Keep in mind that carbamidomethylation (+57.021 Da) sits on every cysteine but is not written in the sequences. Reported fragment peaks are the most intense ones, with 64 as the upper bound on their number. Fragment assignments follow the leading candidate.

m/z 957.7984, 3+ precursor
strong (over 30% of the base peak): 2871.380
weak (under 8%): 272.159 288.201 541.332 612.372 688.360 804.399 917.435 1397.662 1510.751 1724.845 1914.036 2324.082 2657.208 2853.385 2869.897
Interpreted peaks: y2 +LR at 288.201, y6 at 688.360, y8 +ND at 917.435, y21 at 2324.082, y24 +GLY at 2657.208, b3 +TLG at 272.159, b13 at 1397.662, b14 +L at 1510.751, b16 +VD at 1724.845, parent at 2871.380
Suggested sequence: TLGLYGKDQQEAALVDMVNDGVEDLR and a sodium ion in place of a proton (+21.982 Da), position not fixed by the fragments (prob. 40%) or something else (prob. 60%)

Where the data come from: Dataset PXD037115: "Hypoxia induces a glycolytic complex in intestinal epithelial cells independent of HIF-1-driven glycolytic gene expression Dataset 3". Sampled organism(s): Homo sapiens. Recorded for this sample: strain: Caco-2; material: cells. The protease used was trypsin. MS/MS acquired on Q Exactive. Peaks come from MaxQuant's processed lists, in which most multiply charged fragments are given as 1+.